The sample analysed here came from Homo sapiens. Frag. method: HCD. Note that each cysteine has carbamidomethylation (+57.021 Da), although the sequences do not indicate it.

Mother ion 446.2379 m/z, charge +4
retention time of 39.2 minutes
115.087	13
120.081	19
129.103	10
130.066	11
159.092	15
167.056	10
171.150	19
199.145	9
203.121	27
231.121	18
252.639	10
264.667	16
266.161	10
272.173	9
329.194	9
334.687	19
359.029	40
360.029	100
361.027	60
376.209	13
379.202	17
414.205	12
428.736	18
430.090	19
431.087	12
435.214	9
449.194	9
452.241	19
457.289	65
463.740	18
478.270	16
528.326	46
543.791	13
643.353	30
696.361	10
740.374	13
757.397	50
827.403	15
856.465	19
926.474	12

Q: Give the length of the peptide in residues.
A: It has 15 residues.

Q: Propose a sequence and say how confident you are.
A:
1) KHWPFMVVNDAGRPK	secure, 99%

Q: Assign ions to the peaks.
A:
120.081 imm F
129.103 y1-H2O
159.092 imm W
171.150 VV-CO internal
199.145 VV internal
264.667 y5++
266.161 b2
379.202 y7++
414.205 b6++
428.736 y8++
435.214 b3-NH3
452.241 b3
457.289 y4
463.740 b7++
478.270 y9++
528.326 y5
543.791 y10++
643.353 y6
696.361 b5
740.374 y7-NH3
757.397 y7
827.403 b6
856.465 y8
926.474 b7

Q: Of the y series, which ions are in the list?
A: y4, y5, y6, y7, y8, y9 and y10.

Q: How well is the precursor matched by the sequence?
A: The theoretical value, m/z 446.2372, yields a relative error of +1.7 ppm.

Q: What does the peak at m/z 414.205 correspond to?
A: mz=414.205; ion=b6++; description=the first 6 residues (KHWPFM), charge 2+

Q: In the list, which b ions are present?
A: b2, b3, b5, b6 and b7.